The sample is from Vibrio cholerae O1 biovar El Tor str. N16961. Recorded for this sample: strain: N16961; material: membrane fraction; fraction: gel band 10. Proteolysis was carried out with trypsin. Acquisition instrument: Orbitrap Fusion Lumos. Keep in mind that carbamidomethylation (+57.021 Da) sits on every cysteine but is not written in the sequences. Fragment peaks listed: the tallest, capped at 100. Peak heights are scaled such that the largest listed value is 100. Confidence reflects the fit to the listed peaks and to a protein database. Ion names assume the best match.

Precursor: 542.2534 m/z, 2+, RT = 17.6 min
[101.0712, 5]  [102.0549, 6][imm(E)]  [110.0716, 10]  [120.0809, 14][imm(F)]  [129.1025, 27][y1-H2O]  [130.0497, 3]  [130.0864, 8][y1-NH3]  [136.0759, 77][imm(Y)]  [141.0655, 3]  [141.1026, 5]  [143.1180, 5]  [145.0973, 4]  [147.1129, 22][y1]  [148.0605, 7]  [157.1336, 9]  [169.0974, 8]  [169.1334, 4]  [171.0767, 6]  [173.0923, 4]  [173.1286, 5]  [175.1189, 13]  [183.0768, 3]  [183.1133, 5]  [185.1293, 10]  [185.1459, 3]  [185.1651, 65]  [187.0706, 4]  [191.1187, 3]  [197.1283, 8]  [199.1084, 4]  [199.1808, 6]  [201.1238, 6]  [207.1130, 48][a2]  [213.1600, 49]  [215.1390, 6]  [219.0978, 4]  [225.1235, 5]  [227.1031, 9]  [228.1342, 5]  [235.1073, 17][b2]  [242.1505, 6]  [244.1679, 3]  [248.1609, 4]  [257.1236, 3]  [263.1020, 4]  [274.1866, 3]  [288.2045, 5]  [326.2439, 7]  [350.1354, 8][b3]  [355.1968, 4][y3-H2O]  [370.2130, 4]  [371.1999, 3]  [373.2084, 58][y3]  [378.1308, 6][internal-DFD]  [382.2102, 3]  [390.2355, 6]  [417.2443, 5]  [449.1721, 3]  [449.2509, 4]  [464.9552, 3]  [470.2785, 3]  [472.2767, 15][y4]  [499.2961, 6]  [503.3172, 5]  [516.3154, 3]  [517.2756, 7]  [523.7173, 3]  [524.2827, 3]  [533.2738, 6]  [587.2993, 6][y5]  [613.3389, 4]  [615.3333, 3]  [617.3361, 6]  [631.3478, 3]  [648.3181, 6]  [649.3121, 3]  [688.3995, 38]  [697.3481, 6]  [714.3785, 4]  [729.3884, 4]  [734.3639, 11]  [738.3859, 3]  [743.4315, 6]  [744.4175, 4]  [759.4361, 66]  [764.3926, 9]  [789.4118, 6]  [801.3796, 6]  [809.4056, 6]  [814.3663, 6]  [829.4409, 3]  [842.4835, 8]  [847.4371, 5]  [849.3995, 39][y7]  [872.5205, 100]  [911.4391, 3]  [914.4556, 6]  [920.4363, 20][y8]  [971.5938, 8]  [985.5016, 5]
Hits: {"YADFDVPEK": 0.99}
Modifications: none; Molecular formula: C50H70N10O17; Share of listed intensity explained: 34%; Bond coverage: 7 of 8; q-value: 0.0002; Protein match: Na(+)-translocating NADH-quinone reductase subunit F (nqrF, Q9X4Q8); Protein's organism: Vibrio cholerae; Neutral mass: 1082.492 Da; Residues whose order the peaks leave open: P7-E8
Looks chimeric with: IVIAGQITAAK, charge 2, m/z 542.84; its peaks: 213.1600 -> b2 | 326.2439 -> b3 | 390.2355 -> y4 | 503.3172 -> y5 | 688.3995 -> y7 | 759.4361 -> y8 | 872.5205 -> y9 | 971.5938 -> y10